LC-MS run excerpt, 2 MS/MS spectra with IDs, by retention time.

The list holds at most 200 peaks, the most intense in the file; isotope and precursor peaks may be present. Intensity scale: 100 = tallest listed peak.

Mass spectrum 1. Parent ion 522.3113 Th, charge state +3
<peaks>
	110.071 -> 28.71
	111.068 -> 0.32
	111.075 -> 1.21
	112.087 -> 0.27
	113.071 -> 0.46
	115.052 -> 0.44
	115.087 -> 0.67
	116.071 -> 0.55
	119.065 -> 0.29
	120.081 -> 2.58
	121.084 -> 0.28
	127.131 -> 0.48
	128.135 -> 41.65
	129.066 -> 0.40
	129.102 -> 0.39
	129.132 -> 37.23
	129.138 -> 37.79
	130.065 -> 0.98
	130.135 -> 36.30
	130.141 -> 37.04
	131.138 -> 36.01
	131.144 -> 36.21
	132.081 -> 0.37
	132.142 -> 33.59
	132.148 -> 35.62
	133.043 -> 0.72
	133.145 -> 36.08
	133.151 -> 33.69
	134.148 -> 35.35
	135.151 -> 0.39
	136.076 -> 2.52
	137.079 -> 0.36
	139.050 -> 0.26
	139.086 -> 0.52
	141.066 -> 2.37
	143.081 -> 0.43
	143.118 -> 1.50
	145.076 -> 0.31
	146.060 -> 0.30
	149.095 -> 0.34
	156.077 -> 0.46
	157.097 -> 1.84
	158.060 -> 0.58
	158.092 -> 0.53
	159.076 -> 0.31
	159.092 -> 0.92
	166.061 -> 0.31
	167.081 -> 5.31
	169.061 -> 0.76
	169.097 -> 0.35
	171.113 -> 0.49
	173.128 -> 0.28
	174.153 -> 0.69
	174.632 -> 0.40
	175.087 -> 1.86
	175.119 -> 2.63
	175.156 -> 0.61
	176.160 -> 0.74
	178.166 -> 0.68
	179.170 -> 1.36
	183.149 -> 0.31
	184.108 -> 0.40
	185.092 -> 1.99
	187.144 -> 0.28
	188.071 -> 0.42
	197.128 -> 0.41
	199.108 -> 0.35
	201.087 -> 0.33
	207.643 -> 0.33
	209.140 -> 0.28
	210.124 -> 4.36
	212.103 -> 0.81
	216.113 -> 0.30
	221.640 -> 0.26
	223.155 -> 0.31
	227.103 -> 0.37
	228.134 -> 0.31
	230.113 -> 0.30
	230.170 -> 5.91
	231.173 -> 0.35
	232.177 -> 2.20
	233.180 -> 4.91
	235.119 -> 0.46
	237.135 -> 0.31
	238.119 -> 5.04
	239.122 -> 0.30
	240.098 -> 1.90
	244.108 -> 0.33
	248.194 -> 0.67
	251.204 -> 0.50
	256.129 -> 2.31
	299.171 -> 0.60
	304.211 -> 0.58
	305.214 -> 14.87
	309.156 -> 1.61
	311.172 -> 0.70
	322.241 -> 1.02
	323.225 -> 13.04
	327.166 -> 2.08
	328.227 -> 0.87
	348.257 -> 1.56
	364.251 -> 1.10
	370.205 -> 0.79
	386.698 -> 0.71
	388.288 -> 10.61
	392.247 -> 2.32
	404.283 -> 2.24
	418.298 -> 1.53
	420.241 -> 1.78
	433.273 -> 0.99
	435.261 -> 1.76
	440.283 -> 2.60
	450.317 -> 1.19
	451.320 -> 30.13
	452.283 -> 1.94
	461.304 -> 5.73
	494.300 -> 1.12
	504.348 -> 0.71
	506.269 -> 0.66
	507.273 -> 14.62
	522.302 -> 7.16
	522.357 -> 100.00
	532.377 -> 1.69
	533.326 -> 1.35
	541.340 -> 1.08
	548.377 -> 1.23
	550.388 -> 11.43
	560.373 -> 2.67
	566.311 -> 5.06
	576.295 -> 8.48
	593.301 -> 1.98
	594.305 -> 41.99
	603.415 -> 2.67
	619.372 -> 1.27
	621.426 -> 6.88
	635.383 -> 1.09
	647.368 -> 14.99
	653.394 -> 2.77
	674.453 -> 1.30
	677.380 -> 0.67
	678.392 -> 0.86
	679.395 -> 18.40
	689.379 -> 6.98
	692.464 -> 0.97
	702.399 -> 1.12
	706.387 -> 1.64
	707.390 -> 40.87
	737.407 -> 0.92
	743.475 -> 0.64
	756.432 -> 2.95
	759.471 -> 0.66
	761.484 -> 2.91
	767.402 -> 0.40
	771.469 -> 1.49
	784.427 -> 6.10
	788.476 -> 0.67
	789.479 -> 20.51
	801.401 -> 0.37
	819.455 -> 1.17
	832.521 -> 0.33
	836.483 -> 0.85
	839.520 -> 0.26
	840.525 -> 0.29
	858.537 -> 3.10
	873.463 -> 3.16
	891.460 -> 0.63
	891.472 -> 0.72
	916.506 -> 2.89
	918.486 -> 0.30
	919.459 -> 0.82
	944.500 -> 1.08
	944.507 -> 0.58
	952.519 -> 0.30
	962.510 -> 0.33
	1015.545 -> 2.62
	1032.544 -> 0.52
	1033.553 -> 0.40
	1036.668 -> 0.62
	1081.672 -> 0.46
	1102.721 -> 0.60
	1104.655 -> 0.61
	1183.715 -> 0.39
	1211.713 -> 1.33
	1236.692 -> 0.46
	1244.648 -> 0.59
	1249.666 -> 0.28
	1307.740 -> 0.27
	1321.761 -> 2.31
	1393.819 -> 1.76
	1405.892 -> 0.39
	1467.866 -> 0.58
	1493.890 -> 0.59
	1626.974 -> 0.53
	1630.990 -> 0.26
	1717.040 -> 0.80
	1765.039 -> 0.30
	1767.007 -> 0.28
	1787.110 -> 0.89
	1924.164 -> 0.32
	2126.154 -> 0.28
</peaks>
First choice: (tmtpro)-SDSLPS(-h2o)AAVK(tmtpro)
How sure: good, 85%
Other candidates: none found
Fragment ions: 113.071 -> int. S(-h2o)A-CO | 115.087 -> int. AA-CO | 127.131 -> reporter | 128.135 -> reporter | 129.132 -> reporter | 129.138 -> reporter | 130.135 -> reporter | 130.141 -> reporter | 131.138 -> reporter | 131.144 -> reporter | 132.142 -> reporter | 132.148 -> reporter | 133.145 -> reporter | 133.151 -> reporter | 134.148 -> reporter | 135.151 -> reporter | 139.086 -> int. PS(-h2o)-CO | 141.066 -> int. S(-h2o)A | 143.081 -> int. AA | 143.118 -> int. AV-CO | 167.081 -> int. PS(-h2o) | 171.113 -> int. AV | 212.103 -> int. S(-h2o)AA | 238.119 -> int. PS(-h2o)A | 239.122 -> int. PS(-h2o)A M+1 | 305.214 -> whole tag | 309.156 -> int. PS(-h2o)AA | 311.172 -> int. S(-h2o)AAV | 364.251 -> a1+ | 392.247 -> b1+ | 451.320 -> y1+ | 507.273 -> b2+ | 532.377 -> y2-H2O+ | 550.388 -> y2+ | 566.311 -> a3+ | 576.295 -> b3-H2O+ | 594.305 -> b3+ | 603.415 -> y3-H2O+ | 621.426 -> y3+ | 674.453 -> y4-H2O+ | 679.395 -> a4+ | 689.379 -> b4-H2O+ | 692.464 -> y4+ | 707.390 -> b4+ | 743.475 -> y5-H2O+ | 761.484 -> y5+ | 840.525 -> y6-H2O+ | 858.537 -> y6+ | 873.463 -> b6+ | 916.506 -> a7+ | 944.500 -> b7+ | 1015.545 -> b8+

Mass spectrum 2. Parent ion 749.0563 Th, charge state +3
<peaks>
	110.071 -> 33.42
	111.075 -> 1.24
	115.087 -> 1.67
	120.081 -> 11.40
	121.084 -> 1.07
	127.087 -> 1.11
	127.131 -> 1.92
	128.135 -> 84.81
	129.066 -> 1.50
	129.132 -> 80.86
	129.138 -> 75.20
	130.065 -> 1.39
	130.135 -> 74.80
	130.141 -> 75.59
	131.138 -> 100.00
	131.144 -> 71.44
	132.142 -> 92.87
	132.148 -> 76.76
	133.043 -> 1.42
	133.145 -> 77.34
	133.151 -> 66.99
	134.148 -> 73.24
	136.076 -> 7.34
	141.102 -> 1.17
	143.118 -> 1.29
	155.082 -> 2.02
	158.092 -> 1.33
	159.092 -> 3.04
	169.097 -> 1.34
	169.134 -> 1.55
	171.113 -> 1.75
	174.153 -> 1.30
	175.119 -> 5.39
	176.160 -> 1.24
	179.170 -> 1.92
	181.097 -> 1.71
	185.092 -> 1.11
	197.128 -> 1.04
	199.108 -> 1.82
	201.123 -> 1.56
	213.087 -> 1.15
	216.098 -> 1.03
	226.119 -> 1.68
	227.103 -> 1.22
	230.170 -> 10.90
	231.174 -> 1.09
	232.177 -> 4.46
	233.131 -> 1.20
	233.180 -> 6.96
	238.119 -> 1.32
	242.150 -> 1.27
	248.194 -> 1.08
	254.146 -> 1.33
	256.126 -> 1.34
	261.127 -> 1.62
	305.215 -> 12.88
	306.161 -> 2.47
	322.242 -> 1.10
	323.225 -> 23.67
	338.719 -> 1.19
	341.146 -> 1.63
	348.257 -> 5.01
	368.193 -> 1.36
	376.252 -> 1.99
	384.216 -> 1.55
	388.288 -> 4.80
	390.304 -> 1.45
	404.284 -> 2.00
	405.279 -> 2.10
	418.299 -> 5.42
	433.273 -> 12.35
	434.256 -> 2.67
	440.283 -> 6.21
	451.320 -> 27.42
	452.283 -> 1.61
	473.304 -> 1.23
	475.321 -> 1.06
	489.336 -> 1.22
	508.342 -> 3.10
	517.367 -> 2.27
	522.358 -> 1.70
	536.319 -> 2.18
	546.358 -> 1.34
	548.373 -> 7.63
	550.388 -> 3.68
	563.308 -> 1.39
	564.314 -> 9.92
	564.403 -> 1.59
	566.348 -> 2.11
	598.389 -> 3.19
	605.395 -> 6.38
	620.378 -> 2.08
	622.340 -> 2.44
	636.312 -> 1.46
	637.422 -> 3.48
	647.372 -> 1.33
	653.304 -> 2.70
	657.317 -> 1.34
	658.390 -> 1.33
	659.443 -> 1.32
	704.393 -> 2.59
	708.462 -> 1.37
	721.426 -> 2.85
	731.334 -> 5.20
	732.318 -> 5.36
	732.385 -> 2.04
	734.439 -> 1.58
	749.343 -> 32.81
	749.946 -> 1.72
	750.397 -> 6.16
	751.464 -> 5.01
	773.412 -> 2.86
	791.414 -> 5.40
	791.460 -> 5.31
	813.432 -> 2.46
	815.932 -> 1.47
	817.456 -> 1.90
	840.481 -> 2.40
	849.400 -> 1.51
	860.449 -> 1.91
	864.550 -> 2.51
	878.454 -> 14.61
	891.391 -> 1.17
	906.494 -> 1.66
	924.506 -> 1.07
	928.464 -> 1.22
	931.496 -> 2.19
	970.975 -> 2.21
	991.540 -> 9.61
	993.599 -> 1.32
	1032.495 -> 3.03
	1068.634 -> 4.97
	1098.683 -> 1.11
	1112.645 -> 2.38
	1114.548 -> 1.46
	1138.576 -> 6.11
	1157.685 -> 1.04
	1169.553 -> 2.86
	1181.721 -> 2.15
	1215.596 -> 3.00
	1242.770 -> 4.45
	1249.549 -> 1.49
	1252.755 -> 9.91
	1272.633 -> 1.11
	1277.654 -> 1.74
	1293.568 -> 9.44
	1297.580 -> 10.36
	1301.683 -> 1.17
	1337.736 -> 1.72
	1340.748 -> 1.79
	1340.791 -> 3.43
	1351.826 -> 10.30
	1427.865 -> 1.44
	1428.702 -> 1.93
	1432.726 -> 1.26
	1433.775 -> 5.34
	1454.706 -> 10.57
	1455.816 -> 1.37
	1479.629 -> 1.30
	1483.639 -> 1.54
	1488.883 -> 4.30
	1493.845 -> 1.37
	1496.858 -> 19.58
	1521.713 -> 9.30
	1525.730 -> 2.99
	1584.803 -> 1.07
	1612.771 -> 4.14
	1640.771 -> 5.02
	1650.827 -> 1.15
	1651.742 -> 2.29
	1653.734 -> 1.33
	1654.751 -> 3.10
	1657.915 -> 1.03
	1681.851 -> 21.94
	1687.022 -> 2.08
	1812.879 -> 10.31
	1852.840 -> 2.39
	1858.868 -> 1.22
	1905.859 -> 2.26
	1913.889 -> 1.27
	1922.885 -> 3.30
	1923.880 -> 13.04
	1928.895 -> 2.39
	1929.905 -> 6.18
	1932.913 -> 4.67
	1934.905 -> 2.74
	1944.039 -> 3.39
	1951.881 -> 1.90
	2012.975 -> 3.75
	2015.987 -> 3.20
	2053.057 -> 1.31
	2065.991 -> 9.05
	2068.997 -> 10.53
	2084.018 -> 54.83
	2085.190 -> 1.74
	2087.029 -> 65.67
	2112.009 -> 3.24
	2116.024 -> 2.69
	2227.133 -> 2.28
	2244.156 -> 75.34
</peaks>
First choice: (tmtpro)-QMPGVNVTWDGEGPK(tmtpro) plus a sodium ion in place of a proton (+21.982 Da), site not determined
How sure: good, 90%
Other candidates: none found
Fragment ions: 127.131 -> reporter | 128.135 -> reporter | 129.132 -> reporter | 129.138 -> reporter | 130.135 -> reporter | 130.141 -> reporter | 131.138 -> reporter | 131.144 -> reporter | 132.142 -> reporter | 132.148 -> reporter | 133.145 -> reporter | 133.151 -> reporter | 134.148 -> reporter | 159.092 -> W immonium | 305.215 -> whole tag | 405.279 -> a1+ | 433.273 -> b1+ | 451.320 -> y1+ | 536.319 -> a2+ | 548.373 -> y2+ | 564.314 -> b2+ | 605.395 -> y3+ | 734.439 -> y4+ | 791.460 -> y5+ | 817.456 -> b5+ | 928.464 -> y6+ | 931.496 -> b6+ | 1114.548 -> y7+ | 1215.596 -> y8+ | 1428.702 -> y10+ | 1454.706 -> b10+ | 1584.803 -> y12+ | 1612.771 -> a12+ | 1640.771 -> b12+ | 1681.851 -> y13+ | 1812.879 -> y14+

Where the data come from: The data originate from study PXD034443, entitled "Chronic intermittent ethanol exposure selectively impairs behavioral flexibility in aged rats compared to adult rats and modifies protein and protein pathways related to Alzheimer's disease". The sample material stems from Rattus norvegicus. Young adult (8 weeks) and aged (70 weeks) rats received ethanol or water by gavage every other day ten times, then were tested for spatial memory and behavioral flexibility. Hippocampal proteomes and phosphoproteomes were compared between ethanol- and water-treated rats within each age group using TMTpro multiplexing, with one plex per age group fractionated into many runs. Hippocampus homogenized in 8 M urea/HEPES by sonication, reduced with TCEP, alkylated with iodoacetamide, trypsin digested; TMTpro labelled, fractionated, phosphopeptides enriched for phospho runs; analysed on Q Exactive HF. Sample details: material: hippocampus; time: aged (70 weeks old at start); tmt mix: ethanol gavage and water gavage rats; fraction: 3. Digest: trypsin. Source instrument: Q Exactive HF.